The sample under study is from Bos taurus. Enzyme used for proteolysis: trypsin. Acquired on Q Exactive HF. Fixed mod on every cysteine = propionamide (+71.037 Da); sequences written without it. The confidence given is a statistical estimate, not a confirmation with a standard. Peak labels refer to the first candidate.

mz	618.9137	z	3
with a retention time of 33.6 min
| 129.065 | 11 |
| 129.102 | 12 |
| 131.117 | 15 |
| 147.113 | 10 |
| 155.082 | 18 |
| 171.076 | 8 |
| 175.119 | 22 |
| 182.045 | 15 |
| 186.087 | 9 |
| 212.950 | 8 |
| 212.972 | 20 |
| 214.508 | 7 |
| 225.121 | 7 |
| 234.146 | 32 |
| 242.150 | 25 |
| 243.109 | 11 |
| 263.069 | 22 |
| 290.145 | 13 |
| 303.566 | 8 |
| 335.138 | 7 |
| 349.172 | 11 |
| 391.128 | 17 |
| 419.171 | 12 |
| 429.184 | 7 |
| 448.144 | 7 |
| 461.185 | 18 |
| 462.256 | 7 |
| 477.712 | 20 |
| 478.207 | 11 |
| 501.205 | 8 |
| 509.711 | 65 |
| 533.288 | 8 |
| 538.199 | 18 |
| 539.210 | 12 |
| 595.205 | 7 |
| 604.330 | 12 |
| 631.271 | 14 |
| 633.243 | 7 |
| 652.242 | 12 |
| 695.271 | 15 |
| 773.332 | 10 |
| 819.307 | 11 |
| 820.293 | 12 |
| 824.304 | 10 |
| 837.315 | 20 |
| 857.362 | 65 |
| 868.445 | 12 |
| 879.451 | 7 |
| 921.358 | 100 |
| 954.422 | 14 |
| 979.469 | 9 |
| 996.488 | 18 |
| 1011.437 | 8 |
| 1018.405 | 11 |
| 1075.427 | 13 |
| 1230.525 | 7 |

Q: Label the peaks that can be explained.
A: y1+ (175.119), y2+ (290.145), y5+ (695.271), y6+ (824.304), y7+ (921.358), y7++ (461.185), y8+ (1018.405), y8++ (509.711), y9+ (1075.427), b2+ (263.069), b3+ (391.128), b4+ (538.199), b6+ (652.242), b8+ (837.315), y5-CH4SO+ (631.271), y7-CH4SO+ (857.362), y7-CH4SO++ (429.184), y8-CH4SO+ (954.422), y8-CH4SO++ (477.712), y8-NH3++ (501.205), y9-CH4SO+ (1011.437), b8-H2O+ (819.307), b8-NH3+ (820.293), internal GP (155.082), internal GQ (186.087), internal GGQ (243.109)

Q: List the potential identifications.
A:
  DM[Oxidation]QFGGQGPPEEM[Oxidation]EDR [99%]